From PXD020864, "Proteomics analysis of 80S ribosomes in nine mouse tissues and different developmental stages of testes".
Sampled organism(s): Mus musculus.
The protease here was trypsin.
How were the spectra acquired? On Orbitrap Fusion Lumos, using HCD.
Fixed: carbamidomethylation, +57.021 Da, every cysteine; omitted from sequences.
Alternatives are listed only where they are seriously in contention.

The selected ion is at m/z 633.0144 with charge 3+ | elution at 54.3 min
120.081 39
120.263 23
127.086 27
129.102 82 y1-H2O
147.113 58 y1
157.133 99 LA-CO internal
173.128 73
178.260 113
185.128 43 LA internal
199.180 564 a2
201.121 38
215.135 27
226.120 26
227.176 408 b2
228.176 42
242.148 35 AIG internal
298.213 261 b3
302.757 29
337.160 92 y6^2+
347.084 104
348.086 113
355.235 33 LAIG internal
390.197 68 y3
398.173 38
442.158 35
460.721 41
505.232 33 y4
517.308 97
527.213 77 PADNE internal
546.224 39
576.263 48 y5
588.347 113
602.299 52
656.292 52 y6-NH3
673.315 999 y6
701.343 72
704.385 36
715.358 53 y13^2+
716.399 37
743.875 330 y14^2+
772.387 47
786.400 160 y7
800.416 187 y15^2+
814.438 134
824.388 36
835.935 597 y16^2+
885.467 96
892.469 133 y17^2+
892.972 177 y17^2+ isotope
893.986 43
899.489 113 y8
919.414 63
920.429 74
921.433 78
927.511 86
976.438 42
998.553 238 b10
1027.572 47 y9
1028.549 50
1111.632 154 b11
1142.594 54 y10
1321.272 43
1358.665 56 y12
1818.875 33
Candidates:
1) ILAIGASEDKLIPADNEK 99%
Modifications: none; Calculated mass: 1896.0204 Da; Mass error: +0.5 ppm; Specificity: one end was not made by the enzyme